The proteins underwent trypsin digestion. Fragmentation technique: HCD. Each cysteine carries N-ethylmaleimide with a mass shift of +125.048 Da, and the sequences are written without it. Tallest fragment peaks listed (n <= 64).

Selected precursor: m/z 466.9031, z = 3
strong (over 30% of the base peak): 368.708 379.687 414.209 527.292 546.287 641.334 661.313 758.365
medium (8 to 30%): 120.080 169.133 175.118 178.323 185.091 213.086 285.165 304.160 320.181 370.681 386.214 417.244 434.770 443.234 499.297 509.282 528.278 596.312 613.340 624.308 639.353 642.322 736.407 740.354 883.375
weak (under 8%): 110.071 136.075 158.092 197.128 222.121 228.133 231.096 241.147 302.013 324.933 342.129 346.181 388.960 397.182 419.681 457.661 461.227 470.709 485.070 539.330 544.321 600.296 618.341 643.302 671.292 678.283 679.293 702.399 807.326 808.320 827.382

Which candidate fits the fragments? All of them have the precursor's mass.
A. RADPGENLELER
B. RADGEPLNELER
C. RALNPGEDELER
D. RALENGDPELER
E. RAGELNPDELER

RAGELNPDELER (E). Matched b and y ions stand at 4 for A, 4 for B, 5 for C, 7 for D and 11 for E.

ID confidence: 0.99
Fragment ions: [(158.092, "y1-NH3"), (175.118, "y1"), (185.091, "internal PD-CO"), (213.086, "internal PD"), (228.133, "internal LN"), (285.165, "b3"), (304.160, "y2"), (342.129, "internal PDE"), (370.681, "y6-H2O++"), (379.687, "y6++"), (386.214, "a4"), (397.182, "b4-NH3"), (414.209, "b4"), (417.244, "y3"), (461.227, "p-NH3+++"), (499.297, "a5"), (509.282, "b5-H2O"), (527.292, "b5"), (528.278, "y4-H2O"), (546.287, "y4"), (613.340, "a6"), (624.308, "b6-NH3"), (641.334, "b6"), (643.302, "y5-H2O"), (661.313, "y5"), (740.354, "y6-H2O"), (758.365, "y6")]